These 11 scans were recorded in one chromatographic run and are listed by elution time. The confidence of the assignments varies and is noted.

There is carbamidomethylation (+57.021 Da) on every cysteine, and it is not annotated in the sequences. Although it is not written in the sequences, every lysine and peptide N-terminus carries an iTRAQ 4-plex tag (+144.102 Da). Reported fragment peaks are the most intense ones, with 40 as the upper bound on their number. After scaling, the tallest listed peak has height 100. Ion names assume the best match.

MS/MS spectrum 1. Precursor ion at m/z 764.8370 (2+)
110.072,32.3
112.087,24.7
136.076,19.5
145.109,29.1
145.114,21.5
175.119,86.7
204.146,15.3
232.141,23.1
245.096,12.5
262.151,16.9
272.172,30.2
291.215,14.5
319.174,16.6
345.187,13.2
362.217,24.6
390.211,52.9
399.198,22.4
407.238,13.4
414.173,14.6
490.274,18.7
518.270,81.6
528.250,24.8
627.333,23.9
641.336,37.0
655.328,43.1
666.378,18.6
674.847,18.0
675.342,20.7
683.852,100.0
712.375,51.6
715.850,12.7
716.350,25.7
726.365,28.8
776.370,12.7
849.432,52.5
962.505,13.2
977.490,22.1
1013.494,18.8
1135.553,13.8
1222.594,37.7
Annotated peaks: 175.119: y1 +R, 262.151: y2 +S, 232.141: b1 +S, 319.174: b2 +S, 390.211: b3 +A, 518.270: b4 +Q, 655.328: b5 +H, 726.365: b6 +A, 345.187: y3-64, 776.370: y7-98, 204.146: a1, 362.217: a3, 490.274: a4, 627.333: a5, 715.850: precursor-98^2+, 110.072: H immonium, 112.087: R-17 immonium, 145.109: tag ion
Best match: SSAQHALNS[Phospho]M[Oxidation]SR - 85%; SSAQHALNSM[Oxidation]S[Phospho]R - 10%
These differ only in where the modification sits.
Source protein: C-X-C chemokine receptor type 4 (Cxcr4, P70658) | Species: Mus musculus | Neutral mass: 1527.659 Da

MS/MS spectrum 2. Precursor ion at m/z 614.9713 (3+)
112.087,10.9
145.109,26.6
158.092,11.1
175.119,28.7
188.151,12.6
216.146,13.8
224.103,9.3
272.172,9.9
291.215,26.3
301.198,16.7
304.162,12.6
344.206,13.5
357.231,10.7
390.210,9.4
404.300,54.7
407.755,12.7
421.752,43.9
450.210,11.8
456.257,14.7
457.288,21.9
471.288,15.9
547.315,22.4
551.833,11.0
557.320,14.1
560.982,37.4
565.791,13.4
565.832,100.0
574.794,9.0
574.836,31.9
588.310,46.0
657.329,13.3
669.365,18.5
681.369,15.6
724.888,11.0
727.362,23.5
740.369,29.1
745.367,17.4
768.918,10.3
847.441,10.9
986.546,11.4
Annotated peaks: 175.119: y1 +R, 390.210: y4 +GSA, 588.310: y6 +PT, 216.146: b1 +A, 344.206: b2 +Q, 357.231: b4^2+ +PK, 421.752: b5^2+ +E, 471.288: b6^2+ +V, 727.362: b10^2+, 158.092: y1-17, 657.329: y7-98, 188.151: a1, 112.087: R-17 immonium, 145.109: tag ion
Best match: AQPKEVM[Oxidation]S[Phospho]PTGSAR - 99%
Source protein: RNA-binding protein Musashi homolog 1 (Msi1, Q61474) | Species: Mus musculus | Neutral mass: 1841.892 Da

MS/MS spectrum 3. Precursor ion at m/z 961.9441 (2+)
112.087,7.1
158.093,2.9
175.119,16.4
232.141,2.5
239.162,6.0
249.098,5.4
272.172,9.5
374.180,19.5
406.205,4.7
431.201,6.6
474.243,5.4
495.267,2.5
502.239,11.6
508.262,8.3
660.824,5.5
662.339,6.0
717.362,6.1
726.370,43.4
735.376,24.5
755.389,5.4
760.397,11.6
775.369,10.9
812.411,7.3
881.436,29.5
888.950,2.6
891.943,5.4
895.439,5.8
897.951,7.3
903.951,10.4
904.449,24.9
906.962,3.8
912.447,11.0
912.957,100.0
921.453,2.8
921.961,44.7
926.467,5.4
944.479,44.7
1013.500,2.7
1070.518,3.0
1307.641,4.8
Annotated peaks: 175.119: y1 +R, 232.141: y2 +G, 406.205: y4 +SS, 760.397: y8, 944.479: y10 +PS, 374.180: b3 +GGD, 431.201: b4 +G, 502.239: b5 +A, 755.389: b7 +PR, 812.411: b8 +G, 158.093: y1-17, 926.467: y10-18, 1013.500: y11-98, 1070.518: y12-98, 662.339: y14-98^2+, 726.370: y16-98^2+, 881.436: b9-98, 660.824: b14-98^2+, 474.243: a5, 912.957: precursor-98^2+, 112.087: R-17 immonium
Best match: GGDGAPRGS[Phospho]PSPASVSSGR - 98%
Source protein: Serine/threonine-protein kinase A-Raf (Araf, P04627) | Species: Mus musculus | Neutral mass: 1921.874 Da

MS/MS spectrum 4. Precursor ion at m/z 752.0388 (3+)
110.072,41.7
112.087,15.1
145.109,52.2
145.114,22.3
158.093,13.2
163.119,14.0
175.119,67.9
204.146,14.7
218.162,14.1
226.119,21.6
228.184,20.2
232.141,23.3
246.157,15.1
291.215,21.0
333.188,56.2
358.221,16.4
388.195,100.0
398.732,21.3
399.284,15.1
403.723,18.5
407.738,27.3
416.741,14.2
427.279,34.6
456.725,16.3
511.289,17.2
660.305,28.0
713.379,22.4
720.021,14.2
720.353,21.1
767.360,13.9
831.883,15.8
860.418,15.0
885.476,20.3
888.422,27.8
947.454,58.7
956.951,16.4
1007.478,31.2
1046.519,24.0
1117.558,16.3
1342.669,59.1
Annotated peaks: 175.119: y1 +R, 660.305: y6, 860.418: y8 +SL, 947.454: y9 +S, 1046.519: y10 +V, 1117.558: y11 +A, 1342.669: y13 +PQ, 232.141: b1 +S, 456.725: b6^2+, 158.093: y1-17, 388.195: b3-98, 407.738: b6-98^2+, 204.146: a1, 226.119: int PQ, 427.279: int PGK, 110.072: H immonium, 112.087: R-17 immonium, 145.109: tag ion
Best match: SSS[Phospho]PGKPQAVSSLSSSHSR - 80%; SS[Phospho]SPGKPQAVSSLSSSHSR - 20%
These differ only in where the modification sits.
Source protein: AF4/FMR2 family member 4 (Aff4, Q9ESC8) | Species: Mus musculus | Neutral mass: 2253.095 Da

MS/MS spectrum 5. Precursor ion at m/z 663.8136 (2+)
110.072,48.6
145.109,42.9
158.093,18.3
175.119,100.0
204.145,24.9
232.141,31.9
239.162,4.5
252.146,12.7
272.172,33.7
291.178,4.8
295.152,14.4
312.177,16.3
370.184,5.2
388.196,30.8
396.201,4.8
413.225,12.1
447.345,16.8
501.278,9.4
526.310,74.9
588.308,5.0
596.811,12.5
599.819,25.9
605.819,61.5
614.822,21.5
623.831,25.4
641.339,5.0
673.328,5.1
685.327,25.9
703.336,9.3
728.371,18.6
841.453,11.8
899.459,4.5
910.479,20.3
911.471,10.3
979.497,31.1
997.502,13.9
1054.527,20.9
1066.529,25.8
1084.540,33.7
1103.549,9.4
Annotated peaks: 175.119: y1 +R, 312.177: y2 +H, 413.225: y3 +T, 526.310: y4 +L, 641.339: y5 +D, 728.371: y6 +S, 841.453: y7 +L, 232.141: b1 +S, 158.093: y1-17, 295.152: y2-17, 396.201: y3-17, 910.479: y8-98, 997.502: y9-98, 388.196: b3-98, 501.278: b4-98, 588.308: b5-98, 703.336: b6-98, 1054.527: b9-98, 204.145: a1, 291.178: a2, 614.822: precursor-98^2+, 110.072: H immonium, 145.109: tag ion
Best match: SSS[Phospho]LSDLTHR - 85%; SS[Phospho]SLSDLTHR - 10%
These differ only in where the modification sits.
Source protein: Early estrogen-induced gene 1 protein (Eeig1, Q78T81) | Species: Mus musculus | Neutral mass: 1325.613 Da

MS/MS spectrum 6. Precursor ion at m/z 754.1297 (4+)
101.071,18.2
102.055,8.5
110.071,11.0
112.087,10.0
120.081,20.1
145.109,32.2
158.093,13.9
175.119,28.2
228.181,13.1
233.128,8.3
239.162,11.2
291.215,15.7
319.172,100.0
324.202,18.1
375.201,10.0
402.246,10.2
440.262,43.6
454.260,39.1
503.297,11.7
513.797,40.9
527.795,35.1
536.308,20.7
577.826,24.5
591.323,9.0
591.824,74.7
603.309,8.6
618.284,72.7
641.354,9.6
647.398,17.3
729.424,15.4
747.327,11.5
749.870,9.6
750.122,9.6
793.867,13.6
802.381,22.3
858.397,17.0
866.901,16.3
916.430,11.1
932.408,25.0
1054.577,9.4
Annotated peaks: 175.119: y1 +R, 319.172: y3 +SG, 618.284: y6 +PSD, 747.327: y7 +E, 932.408: y9 +GQ, 802.381: y14^2+, 866.901: y15^2+ +E, 916.430: y16^2+ +V, 375.201: b2 +TE, 647.398: b3 +K, 324.202: b3^2+, 454.260: b5^2+ +PY, 1054.577: b6 +F, 527.795: b6^2+, 591.824: b7^2+ +Q, 641.354: b8^2+ +V, 158.093: y1-17, 793.867: y14-17^2+, 749.870: precursor-17^4+, 402.246: int EK, 101.071: Q immonium, 102.055: E immonium, 112.087: R-17 immonium, 120.081: F immonium, 145.109: tag ion, 750.122: precursor-17^4+ isotope
Best match: TEKPYFQVEGNNNKGQEPSDSGR - 99%
Source protein: Late secretory pathway protein AVL9 homolog (Avl9, Q80U56) | Species: Mus musculus | Neutral mass: 3012.490 Da

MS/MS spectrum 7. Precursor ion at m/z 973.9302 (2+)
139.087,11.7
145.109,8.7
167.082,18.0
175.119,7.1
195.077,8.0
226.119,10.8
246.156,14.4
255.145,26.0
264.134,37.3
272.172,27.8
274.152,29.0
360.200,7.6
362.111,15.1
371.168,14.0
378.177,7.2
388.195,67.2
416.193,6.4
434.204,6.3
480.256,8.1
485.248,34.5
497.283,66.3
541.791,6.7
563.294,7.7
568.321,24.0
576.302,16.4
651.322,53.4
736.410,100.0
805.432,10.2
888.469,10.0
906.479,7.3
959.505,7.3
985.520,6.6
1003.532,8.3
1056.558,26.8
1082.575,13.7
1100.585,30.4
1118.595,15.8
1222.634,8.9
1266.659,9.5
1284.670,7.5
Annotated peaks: 175.119: y1 +R, 272.172: y2 +P, 497.283: y4 +PQ, 568.321: y5 +A, 736.410: y7 +PA, 274.152: b1 +E, 388.195: b2 +N, 485.248: b3 +P, 255.145: y2-17, 480.256: y4-17, 805.432: y8-98, 906.479: y9-98, 1003.532: y10-98, 1100.585: y11-98, 371.168: b2-17, 651.322: b5-98, 246.156: a1, 360.200: a2, 226.119: int PQ, 362.111: int PPS[Phospho], 145.109: tag ion
Best match: ENPPS[Phospho]PPTS[Phospho]PAAPQPR - 98%
Source protein: Swi5-dependent recombination DNA repair protein 1 homolog (Sfr1, Q8BP27) | Species: Mus musculus | Neutral mass: 1945.846 Da

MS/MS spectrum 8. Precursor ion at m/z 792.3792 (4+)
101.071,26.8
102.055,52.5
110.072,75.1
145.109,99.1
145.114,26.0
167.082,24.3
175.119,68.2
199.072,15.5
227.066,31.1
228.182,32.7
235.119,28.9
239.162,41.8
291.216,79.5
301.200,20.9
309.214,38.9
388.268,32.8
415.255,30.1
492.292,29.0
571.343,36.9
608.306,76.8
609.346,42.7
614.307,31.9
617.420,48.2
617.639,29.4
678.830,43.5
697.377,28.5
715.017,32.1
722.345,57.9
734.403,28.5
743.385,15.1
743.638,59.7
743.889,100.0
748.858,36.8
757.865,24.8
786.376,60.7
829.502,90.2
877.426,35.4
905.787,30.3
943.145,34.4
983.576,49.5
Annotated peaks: 291.216: y1 +K, 617.420: y4 +AVR, 309.214: y4^2+, 829.502: y6 +PD, 415.255: y6^2+, 614.307: b11^2+, 678.830: b12^2+ +E, 722.345: b13^2+ +S, 757.865: b14^2+ +A, 786.376: b15^2+ +G, 983.576: y8-98, 492.292: y8-98^2+, 609.346: y10-98^2+, 697.377: b6-17, 748.858: b14-18^2+, 877.426: b17-98^2+, 235.119: int PH, 102.055: E immonium, 110.072: H immonium, 145.109: tag ion
Best match: IGGGREPTEGEESAGLS[Phospho]PHAT[Phospho]PDAVRK - 90%
Source protein: Protein inturned (Intu, Q059U7) | Species: Mus musculus | Neutral mass: 3165.488 Da

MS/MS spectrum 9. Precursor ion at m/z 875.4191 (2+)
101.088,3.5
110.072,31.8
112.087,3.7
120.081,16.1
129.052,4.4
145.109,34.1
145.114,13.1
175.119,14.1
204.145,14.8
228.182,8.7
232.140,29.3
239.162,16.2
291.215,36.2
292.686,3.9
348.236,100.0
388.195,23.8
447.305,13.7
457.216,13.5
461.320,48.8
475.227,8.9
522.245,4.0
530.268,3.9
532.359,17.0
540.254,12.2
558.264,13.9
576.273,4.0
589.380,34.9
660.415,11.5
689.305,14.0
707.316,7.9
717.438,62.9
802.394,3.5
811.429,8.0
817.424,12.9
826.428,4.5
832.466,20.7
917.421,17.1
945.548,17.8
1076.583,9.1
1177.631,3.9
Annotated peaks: 291.215: y1 +K, 348.236: y2 +G, 461.320: y3 +L, 532.359: y4 +A, 589.380: y5 +G, 660.415: y6 +A, 717.438: y7 +G, 832.466: y8 +D, 945.548: y9 +L, 1076.583: y10 +M, 1177.631: y11 +T, 232.140: b1 +S, 388.195: b3-98, 475.227: b4-98, 576.273: b5-98, 707.316: b6-98, 204.145: a1, 826.428: precursor-98^2+, 145.109: tag ion
Best match: SSS[Phospho]STMLDGAGALGK - 50%; SSSS[Phospho]TMLDGAGALGK - 20%; SS[Phospho]SSTMLDGAGALGK - 20%
These differ only in where the modification sits.
Source protein: Membrane-associated phosphatidylinositol transfer protein 2 (Pitpnm2, Q6ZPQ6) | Species: Mus musculus | Neutral mass: 1748.824 Da

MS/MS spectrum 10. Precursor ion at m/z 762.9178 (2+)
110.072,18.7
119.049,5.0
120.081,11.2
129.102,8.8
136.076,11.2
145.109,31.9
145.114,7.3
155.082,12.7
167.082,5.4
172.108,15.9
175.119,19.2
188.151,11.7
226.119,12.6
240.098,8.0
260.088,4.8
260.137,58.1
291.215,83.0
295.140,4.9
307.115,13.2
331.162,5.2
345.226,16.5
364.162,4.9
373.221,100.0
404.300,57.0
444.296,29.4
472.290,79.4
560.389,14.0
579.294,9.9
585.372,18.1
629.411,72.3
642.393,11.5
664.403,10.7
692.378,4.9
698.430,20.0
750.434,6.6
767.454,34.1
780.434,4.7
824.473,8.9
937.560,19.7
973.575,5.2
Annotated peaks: 291.215: y1 +K, 404.300: y2 +L, 629.411: y4 +PQ, 260.137: b1 +D, 373.221: b2 +L, 472.290: b3 +V, 585.372: b4 +L, 642.393: b5 +G, 698.430: y5-98, 345.226: a2, 444.296: a3, 226.119: int PQ, 145.109: tag ion
Best match: DLVLGSS[Phospho]PQLK - 95%; DLVLGS[Phospho]SPQLK - 5%
These differ only in where the modification sits.
Source protein: Ankyrin repeat domain-containing protein SOWAHC (Sowahc, Q8C0J6) | Species: Mus musculus | Neutral mass: 1523.821 Da

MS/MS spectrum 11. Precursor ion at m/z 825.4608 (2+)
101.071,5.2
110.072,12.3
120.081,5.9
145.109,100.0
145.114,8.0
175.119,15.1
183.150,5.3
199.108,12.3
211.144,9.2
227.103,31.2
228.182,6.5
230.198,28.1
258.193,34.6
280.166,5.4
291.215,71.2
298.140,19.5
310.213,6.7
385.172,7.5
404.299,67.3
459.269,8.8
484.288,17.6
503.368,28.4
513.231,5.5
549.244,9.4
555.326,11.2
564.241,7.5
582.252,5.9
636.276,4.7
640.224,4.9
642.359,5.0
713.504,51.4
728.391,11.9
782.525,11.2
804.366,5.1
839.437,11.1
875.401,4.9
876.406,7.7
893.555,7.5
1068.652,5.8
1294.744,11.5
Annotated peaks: 291.215: y1 +K, 404.299: y2 +L, 503.368: y3 +V, 713.504: y5 +PL, 258.193: b1 +L, 484.288: b3 +PE, 555.326: b4 +A, 642.359: b5 +S, 782.525: y6-98, 1068.652: y9-98, 1294.744: y11-98, 839.437: b7-98, 230.198: a1, 183.150: int PL-28, 199.108: int PE-28, 211.144: int PL, 227.103: int PE, 298.140: int PEA, 310.213: int PLV, 385.172: int PEAS, 513.231: int PEASQ, 101.071: Q immonium, 145.109: tag ion
Best match: LPEASQS[Phospho]PLVLK - 99%
Source protein: Metastasis-associated protein MTA1 (Mta1, Q8K4B0) | Species: Mus musculus | Neutral mass: 1648.907 Da

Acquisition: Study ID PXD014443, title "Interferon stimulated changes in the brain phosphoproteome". This sample is of Mus musculus origin. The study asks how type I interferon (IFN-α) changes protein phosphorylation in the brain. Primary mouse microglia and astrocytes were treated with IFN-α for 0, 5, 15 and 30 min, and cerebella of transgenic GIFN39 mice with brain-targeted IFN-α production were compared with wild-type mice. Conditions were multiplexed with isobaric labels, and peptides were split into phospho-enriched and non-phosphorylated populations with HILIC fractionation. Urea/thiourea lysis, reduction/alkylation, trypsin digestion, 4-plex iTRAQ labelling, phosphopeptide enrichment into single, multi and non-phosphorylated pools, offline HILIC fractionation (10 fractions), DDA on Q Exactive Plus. The digestion used trypsin.